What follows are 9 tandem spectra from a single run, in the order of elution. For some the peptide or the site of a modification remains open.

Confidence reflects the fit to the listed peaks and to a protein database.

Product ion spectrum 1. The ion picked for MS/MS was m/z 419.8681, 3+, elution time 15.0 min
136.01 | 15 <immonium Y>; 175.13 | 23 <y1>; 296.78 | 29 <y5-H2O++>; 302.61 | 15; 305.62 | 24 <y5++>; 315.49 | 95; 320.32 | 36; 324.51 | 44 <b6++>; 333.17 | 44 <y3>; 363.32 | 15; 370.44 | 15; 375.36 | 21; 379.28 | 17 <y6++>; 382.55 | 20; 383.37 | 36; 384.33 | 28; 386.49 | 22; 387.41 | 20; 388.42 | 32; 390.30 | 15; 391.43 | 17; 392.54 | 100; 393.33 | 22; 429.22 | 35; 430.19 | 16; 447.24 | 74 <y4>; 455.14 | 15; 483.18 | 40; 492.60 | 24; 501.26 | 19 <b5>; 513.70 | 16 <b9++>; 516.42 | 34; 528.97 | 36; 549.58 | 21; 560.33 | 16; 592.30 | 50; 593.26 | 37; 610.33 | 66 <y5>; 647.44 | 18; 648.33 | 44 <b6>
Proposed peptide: [Formyl]-KVSGTM[Oxidation]YNTGR, 40%; KVSGT[Formyl]M[Oxidation]YNTGR, 20%; KVS[Formyl]GTM[Oxidation]YNTGR, 20%; K[Formyl]VSGTM[Oxidation]YNTGR, 5%
Too few site-determining ions to place the modification firmly.
Measured neutral mass: 1256.582 Da

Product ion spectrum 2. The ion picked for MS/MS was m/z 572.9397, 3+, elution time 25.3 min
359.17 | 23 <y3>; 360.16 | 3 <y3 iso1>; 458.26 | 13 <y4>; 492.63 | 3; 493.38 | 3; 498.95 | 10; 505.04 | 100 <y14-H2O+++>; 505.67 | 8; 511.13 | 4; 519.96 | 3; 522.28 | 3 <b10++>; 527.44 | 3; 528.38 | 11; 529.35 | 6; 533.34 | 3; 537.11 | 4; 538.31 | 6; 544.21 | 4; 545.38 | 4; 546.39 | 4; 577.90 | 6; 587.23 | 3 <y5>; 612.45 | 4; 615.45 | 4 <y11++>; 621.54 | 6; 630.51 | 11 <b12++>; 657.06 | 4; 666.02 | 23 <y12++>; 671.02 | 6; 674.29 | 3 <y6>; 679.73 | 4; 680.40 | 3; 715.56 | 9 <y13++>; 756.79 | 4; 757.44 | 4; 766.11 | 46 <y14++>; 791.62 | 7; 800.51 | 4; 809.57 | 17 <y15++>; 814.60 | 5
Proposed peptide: VSTVTTHS[Formyl]SDSEVPSR, 30%; VSTVTTHSS[Formyl]DSEVPSR, 30%; VSTVTT[Formyl]HSSDSEVPSR, 15%
Too few site-determining ions to place the modification firmly.
Measured neutral mass: 1715.797 Da

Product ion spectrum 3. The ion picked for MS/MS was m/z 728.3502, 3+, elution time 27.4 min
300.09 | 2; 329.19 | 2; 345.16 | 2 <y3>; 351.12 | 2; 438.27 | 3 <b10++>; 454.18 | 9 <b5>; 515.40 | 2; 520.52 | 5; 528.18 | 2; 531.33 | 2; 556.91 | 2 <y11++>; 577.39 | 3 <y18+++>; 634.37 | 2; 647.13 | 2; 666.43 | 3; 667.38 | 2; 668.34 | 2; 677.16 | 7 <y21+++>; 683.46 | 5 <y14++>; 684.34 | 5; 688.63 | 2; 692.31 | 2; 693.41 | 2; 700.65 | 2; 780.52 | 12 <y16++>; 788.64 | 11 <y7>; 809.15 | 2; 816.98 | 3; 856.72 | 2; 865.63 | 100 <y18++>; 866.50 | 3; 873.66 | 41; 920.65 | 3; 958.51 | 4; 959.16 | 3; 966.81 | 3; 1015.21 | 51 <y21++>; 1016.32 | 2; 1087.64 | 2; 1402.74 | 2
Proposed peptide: GPP[Oxidation]GEP[Oxidation]GPPGPVGPP[Oxidation]GEKGEP[Oxidation]GR, 45%; GPP[Oxidation]GEP[Oxidation]GPP[Oxidation]GPVGPPGEKGEP[Oxidation]GR, 5%
Too few site-determining ions to place the modification firmly.
Measured neutral mass: 2182.029 Da

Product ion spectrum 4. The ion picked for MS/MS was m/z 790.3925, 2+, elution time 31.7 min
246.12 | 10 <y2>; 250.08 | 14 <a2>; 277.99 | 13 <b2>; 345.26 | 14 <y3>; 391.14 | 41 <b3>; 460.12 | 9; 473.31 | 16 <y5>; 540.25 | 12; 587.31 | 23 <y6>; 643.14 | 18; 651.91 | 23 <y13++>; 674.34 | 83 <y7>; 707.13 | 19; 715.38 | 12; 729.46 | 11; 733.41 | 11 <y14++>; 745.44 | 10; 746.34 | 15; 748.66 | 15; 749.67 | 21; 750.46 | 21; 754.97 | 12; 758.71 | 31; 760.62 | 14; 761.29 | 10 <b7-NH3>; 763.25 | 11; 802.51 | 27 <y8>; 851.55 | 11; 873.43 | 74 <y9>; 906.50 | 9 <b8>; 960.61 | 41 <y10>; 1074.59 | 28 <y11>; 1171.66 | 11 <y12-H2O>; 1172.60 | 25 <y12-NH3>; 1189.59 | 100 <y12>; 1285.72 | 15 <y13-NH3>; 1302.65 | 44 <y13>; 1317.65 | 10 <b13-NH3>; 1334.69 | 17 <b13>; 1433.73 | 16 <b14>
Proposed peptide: NYIS[Formyl]NSAQSNGAVVK, 90%
Share of listed intensity explained: 74%
Measured neutral mass: 1578.770 Da
Order not shown by the fragments: G11-A12

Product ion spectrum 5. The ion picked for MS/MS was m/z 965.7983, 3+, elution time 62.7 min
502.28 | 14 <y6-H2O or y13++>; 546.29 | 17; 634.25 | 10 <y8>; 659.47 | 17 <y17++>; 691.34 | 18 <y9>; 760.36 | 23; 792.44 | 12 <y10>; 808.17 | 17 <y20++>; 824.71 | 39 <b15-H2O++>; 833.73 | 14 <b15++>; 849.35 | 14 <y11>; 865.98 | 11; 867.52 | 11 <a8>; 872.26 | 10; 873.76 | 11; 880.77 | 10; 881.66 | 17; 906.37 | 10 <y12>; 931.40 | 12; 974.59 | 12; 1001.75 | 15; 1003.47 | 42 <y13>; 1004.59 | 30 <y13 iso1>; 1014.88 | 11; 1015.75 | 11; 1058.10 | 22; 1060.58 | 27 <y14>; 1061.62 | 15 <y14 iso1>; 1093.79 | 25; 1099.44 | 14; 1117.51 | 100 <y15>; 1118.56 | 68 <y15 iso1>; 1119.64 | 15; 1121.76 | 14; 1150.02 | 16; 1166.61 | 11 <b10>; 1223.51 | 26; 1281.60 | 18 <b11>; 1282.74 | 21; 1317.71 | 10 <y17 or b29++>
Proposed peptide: YSTVFLALDRDPAESIGGPGGTGGGGSGGS[Formyl]K, 20%; YSTVFLALDRDPAESIGGPGGTGGGGS[Formyl]GGSK, 20%
Too few site-determining ions to place the modification firmly.
Measured neutral mass: 2894.373 Da

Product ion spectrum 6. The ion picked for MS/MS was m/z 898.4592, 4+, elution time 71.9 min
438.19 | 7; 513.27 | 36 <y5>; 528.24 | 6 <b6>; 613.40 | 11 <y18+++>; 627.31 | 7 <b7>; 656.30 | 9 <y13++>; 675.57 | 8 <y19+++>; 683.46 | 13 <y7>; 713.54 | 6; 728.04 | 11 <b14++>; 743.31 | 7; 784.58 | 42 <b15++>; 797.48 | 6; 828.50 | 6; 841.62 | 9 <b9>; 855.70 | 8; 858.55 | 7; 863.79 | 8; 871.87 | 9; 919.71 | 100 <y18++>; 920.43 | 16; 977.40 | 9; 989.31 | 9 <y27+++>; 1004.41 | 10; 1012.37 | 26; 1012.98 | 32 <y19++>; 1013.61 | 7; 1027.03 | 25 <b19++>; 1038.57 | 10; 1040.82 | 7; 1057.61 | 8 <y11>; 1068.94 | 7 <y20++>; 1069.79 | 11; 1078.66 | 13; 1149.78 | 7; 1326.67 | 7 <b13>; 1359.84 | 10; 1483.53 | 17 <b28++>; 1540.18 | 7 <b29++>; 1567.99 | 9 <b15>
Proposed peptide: TAGAQVVLTDQELQLWPSDLDK[Formyl]PSASEGLPPGSR, 15%; TAGAQVVLTDQELQLWPSDLDKPSAS[Formyl]EGLPPGSR, 10%; TAGAQVVLTDQELQLWPSDLDKPS[Formyl]ASEGLPPGSR, 10%
Too few site-determining ions to place the modification firmly.
Measured neutral mass: 3589.808 Da

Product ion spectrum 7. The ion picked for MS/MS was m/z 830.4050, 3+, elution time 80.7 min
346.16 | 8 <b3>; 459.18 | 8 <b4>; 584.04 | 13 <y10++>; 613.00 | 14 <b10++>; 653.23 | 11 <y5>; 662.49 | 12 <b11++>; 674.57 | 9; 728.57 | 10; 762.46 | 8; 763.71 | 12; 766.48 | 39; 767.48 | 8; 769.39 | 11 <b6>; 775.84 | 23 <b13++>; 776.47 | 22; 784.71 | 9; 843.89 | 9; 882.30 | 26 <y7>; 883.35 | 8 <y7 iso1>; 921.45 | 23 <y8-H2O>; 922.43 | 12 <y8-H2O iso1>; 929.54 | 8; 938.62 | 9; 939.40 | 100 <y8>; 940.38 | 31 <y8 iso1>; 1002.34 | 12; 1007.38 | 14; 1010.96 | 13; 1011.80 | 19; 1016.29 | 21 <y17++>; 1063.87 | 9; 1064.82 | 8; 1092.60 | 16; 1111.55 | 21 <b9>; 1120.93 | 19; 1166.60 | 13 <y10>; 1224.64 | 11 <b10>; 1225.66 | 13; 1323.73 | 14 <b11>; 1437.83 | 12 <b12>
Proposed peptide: TMIIYFDQVLVNIGN[Deamidated]NFDSER, 80%; TMIIYFDQVLVNIGNN[Deamidated]FDSER, 15%
Too few site-determining ions to place the modification firmly.
Measured neutral mass: 2488.193 Da

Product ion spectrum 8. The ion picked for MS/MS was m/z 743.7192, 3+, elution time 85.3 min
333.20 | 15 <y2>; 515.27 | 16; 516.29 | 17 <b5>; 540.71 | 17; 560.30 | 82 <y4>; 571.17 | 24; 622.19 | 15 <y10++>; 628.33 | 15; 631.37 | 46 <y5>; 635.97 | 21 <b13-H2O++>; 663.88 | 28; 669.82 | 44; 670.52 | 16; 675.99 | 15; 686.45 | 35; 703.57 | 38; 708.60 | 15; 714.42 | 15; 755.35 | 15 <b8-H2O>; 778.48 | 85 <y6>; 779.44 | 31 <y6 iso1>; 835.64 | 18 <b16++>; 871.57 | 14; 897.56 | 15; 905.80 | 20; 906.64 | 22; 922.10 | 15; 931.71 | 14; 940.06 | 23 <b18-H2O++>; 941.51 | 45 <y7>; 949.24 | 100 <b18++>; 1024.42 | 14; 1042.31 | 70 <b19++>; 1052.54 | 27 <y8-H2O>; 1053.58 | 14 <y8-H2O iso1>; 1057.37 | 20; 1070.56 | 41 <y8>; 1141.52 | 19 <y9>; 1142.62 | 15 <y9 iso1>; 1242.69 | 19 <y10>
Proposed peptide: VSTIDGTVITTAT[Formyl]YFANLWK, 40%
Measured neutral mass: 2228.136 Da

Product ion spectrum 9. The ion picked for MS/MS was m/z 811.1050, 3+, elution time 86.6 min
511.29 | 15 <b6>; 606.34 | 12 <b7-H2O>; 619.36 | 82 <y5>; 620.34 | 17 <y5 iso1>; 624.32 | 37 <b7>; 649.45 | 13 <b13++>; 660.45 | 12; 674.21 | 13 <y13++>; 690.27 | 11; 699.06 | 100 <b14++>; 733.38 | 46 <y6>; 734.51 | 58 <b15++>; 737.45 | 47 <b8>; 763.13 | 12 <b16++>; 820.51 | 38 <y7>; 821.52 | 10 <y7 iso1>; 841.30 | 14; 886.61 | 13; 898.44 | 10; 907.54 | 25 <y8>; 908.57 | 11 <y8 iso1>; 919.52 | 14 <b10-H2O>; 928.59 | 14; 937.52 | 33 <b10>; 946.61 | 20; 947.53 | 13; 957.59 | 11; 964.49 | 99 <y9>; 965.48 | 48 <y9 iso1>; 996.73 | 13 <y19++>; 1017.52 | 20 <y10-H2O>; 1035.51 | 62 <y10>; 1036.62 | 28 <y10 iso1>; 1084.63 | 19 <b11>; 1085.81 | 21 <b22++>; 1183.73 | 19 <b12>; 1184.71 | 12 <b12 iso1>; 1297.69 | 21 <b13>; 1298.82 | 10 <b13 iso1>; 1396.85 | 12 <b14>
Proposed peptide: GPN[Deamidated]GLAILSLFVNVAGSSNPFLSR, 90%
Share of listed intensity explained: 89%
Measured neutral mass: 2430.293 Da
Order not shown by the fragments: G1-L5, S9-L10, P20-L22, S23-R24

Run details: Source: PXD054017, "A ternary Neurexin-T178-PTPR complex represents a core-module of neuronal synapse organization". Organisms in this study: Mus musculus and Rattus norvegicus. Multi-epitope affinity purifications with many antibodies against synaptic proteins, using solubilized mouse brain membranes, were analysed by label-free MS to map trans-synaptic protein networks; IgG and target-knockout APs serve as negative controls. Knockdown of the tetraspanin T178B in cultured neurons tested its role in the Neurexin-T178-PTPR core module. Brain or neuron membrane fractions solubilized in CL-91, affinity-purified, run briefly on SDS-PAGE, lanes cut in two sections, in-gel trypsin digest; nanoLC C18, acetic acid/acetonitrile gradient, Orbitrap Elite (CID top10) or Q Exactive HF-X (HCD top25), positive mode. Experimental condition: material: brain membrane fraction; treatment: affinity purification with anti-NRX1-3; method: Orbitrap Elite, CID top10. Proteins were cut into peptides with trypsin. Fragmentation was carried out by CID. Fragment masses are of low resolution, good to about 0.5 m/z.